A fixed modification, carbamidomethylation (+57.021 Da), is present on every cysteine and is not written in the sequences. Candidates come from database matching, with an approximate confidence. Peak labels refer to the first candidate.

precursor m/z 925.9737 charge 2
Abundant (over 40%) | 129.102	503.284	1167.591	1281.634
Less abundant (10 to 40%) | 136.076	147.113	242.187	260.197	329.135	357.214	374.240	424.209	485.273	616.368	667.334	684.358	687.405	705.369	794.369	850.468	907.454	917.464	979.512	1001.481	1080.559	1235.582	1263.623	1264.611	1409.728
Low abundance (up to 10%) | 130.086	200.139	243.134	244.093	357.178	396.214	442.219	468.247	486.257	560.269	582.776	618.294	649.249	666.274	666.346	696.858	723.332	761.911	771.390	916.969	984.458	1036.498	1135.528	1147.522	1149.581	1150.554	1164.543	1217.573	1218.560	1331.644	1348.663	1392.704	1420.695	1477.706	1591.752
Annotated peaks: none
Assignment: no reliable match

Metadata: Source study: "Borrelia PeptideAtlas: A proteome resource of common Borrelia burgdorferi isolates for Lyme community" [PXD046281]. The sample originates from Borreliella burgdorferi. Sample conditions: run type: fraction series; strain: B31-5A4; extract: total proteome, high pH reversed-phase fractionation; fraction: fraction 1.